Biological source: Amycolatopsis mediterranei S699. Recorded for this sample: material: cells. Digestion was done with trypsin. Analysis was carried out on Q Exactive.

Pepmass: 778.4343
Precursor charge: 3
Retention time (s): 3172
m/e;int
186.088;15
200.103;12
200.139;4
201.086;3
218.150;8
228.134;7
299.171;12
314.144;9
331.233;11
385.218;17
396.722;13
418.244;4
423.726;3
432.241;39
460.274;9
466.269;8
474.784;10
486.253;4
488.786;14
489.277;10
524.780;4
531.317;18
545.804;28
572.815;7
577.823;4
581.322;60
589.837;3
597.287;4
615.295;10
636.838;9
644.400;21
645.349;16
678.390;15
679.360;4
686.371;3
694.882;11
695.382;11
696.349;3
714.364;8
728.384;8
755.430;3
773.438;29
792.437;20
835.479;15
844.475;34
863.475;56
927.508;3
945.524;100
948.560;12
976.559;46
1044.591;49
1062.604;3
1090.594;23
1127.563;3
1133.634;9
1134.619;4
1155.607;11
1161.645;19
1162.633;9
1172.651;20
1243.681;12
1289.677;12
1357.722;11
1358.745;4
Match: LDRPPVNALNAQVTAELAELAK [secure]
Modified residues: none | Calculated mass: 2332.2751 Da | Precursor error: +2.6 ppm | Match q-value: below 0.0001 | Protein match: enoyl-CoA hydratase (RAM_08195, A0A9R0NT39) | Residues: 18-39 | Observed mass: 2332.281 Da
Ions assigned:
186.09	NA internal
200.10	AQ internal
200.14	y2-H2O
201.09	AE internal
218.15	y2
228.13	LN internal
299.17	NAL internal
314.14	NAQ internal
331.23	y3
385.22	b3
396.72	b7^2+
423.73	b8-NH3^2+
432.24	b8^2+
460.27	y4
488.79	b9^2+
531.32	y5
545.80	b10^2+
572.82	b11-NH3^2+
577.82	y11-H2O^2+
581.32	b11^2+
636.84	b12-NH3^2+
644.40	y6
645.35	b12^2+
678.39	b6
679.36	y13^2+
686.37	b13-NH3^2+
694.88	b13^2+
695.38	b13^2+ isotope
755.43	y7-H2O
773.44	y7
792.44	b7
835.48	a8
844.48	y8
863.48	b8
927.51	y9-H2O
945.52	y9
948.56	a9
976.56	b9
1044.59	y10
1062.60	a10
1090.59	b10
1133.63	a11
1155.61	y11-NH3
1161.65	b11
1172.65	y11
1243.68	y12
1289.68	b12
1357.72	y13